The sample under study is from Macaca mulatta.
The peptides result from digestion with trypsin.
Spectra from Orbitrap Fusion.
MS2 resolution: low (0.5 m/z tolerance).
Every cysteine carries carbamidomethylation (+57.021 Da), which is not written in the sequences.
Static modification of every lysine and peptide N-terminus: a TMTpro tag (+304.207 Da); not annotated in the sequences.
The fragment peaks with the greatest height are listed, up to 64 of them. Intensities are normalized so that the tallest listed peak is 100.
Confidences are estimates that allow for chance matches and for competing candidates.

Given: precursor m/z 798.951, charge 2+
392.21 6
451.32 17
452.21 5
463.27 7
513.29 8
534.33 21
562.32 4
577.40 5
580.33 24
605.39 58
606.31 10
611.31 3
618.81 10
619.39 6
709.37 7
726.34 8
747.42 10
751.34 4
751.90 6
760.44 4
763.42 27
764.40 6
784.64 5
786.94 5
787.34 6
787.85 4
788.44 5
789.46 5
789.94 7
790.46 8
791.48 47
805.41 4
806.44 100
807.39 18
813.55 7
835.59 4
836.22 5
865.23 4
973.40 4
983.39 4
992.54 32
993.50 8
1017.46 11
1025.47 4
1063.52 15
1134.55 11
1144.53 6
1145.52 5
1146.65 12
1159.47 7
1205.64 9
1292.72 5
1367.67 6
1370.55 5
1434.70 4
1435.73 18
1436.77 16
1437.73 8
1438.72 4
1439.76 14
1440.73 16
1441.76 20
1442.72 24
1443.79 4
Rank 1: SAAAWPEEK, probability 99%
Formula: C60[13C]14H115N13[15N]4O21; Calculated monoisotopic mass: 1595.8805 Da; Explained intensity: 61%; Bonds covered: 8 of 8; Source protein: Glutaminyl-peptide cyclotransferase (QPCT, G7N9U7); Residues: 32-40; Neutral mass: 1595.887 Da; Peptide ends: one end was not made by the enzyme; Order not fixed by the main ion series: none
Annotation:
392.21  b1
451.32  y1
452.21  y1 13C
463.27  b2
534.33  b3
562.32  y2-H2O
577.40  a4
580.33  y2
605.39  b4
606.31  b4 13C
709.37  y3
763.42  a5
789.46  y4-NH3
789.94  parent-H2O(2+)
791.48  b5
806.44  y4
807.39  y4 13C
992.54  y5
993.50  y5 13C
1017.46  b7
1063.52  y6
1134.55  y7
1146.65  b8
1205.64  y8